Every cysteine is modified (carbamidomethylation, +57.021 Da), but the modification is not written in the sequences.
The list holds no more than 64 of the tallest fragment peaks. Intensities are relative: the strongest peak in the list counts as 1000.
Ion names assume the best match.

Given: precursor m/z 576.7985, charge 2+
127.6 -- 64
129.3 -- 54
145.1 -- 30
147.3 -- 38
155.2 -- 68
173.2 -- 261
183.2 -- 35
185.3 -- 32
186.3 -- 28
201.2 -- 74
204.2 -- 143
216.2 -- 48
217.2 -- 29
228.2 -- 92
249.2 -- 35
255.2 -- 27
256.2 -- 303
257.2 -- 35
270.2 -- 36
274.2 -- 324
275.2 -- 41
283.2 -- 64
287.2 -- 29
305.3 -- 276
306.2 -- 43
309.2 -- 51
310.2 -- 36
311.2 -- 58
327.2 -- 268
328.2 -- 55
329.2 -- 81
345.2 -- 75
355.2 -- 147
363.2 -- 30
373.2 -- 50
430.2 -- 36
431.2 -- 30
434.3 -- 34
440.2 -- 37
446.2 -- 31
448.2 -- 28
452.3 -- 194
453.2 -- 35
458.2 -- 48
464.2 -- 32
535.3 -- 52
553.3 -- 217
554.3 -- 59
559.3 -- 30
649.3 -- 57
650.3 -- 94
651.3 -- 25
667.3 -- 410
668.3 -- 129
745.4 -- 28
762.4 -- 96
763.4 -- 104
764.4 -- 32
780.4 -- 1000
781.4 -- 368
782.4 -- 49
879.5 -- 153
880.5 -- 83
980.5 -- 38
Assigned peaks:
147.3: y1 +K
204.2: y2 +G
305.3: y3 +T
452.3: y4 +F
553.3: y5 +T
667.3: y6 +N
780.4: y7 +L
879.5: y8 +V
440.2: y8 2+
980.5: y9 +T
173.2: b2 +GD
274.2: b3 +T
373.2: b4 +V
287.2: y3-H2O
434.3: y4-H2O
535.3: y5-H2O
649.3: y6-H2O
650.3: y6-NH3
762.4: y7-H2O
763.4: y7-NH3
155.2: b2-H2O
256.2: b3-H2O
355.2: b4-H2O
145.1: a2
345.2: a4
453.2: y4 iso1
554.3: y5 iso1
651.3: y6-NH3 iso1
668.3: y6 iso1
764.4: y7-NH3 iso1
781.4: y7 iso1
880.5: y8 iso1
ID: GDTVLNTFTGK
Estimated confidence: near certain
Mods: none | Elemental formula: C50H81N13O18 | From protein: Elongation factor G 2 (fusA2, Q10W80) | Protein's organism: Trichodesmium erythraeum | Measured neutral mass: 1151.582 Da

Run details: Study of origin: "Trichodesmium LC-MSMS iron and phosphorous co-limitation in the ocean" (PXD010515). The sample was obtained from Trichodesmium erythraeum IMS101. The sample: strain: IMS101. Peptides were produced with trypsin as the protease. These spectra were measured on Orbitrap Fusion. MS2 resolution: low (0.5 m/z tolerance).